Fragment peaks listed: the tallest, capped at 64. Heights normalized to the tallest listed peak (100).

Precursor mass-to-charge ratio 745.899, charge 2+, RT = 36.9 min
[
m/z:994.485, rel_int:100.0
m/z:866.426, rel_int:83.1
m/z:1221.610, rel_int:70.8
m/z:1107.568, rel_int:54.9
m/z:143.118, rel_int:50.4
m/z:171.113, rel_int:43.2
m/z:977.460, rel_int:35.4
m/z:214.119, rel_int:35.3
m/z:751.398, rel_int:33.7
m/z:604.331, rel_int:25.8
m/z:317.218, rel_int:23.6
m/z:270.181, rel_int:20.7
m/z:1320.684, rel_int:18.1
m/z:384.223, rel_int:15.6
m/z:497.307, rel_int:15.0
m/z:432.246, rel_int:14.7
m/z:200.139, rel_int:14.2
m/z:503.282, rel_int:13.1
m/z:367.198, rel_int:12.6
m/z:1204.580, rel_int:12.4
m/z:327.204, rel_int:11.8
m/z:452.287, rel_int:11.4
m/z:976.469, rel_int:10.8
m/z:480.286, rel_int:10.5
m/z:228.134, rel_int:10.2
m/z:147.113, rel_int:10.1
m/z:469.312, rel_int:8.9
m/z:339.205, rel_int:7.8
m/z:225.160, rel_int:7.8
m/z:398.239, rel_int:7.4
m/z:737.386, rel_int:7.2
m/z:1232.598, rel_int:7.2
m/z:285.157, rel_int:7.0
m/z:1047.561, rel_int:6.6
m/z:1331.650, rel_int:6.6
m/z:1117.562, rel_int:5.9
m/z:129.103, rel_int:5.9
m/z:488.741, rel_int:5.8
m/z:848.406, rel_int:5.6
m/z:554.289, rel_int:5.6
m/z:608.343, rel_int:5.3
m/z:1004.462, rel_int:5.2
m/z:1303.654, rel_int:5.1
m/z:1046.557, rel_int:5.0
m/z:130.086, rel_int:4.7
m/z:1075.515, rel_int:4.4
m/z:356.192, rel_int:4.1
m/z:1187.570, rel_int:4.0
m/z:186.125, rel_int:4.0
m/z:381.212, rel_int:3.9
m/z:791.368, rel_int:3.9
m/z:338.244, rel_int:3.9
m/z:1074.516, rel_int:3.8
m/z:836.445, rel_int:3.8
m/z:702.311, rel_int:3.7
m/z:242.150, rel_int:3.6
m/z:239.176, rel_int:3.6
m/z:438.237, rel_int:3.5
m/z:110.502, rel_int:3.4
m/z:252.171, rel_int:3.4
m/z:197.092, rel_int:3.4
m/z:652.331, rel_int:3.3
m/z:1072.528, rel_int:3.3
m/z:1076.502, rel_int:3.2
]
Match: GIVNLQDFTADGIK
Certainty: very strong, 99%
Modified residues: none
Formula: C66H107N17O22
Theoretical neutral mass: 1489.7777 Da
Backbone bonds with an ion: 11 of 13
From protein: RagB/SusD domain-containing protein (Celly_2430, F0RHI1)
Location: 80-93
Taxon: Cellulophaga lytica
Stretches of unproven order: G1-I2, G12-I13
Labelled peaks: y1 at 147.113, y3 at 317.218, y4 at 432.246, y5 at 503.282, y6 at 604.331, y7 at 751.398, y8 at 866.426, y9 at 994.485, y10 at 1107.568, y10²⁺ at 554.289, y11 at 1221.610, y12 at 1320.684, b2 at 171.113, b3 at 270.181, b4 at 384.223, b5 at 497.307, y1-H2O at 129.103, y1-NH3 at 130.086, y9-H2O at 976.469, y9-NH3 at 977.460, y9-H2O²⁺ at 488.741, y11-NH3 at 1204.580, y12-NH3 at 1303.654, y12-NH3²⁺ at 652.331, b3-H2O at 252.171, b4-NH3 at 367.198, b5-NH3 at 480.286, b6-NH3 at 608.343, a2 at 143.118, a5 at 469.312, parent-NH3²⁺ at 737.386, VN-CO internal at 186.125, NL-CO internal at 200.139, VN internal at 214.119, NL internal at 228.134, LQ internal at 242.150, IVN internal at 327.204, NLQ internal at 356.192

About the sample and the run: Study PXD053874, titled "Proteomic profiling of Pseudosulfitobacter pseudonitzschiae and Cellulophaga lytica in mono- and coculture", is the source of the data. The study covers Cellulophaga lytica and Pseudosulfitobacter pseudonitzschiae. Proteins were digested with trypsin. Peptides were fragmented with HCD and the spectra were recorded on Orbitrap Exploris 480.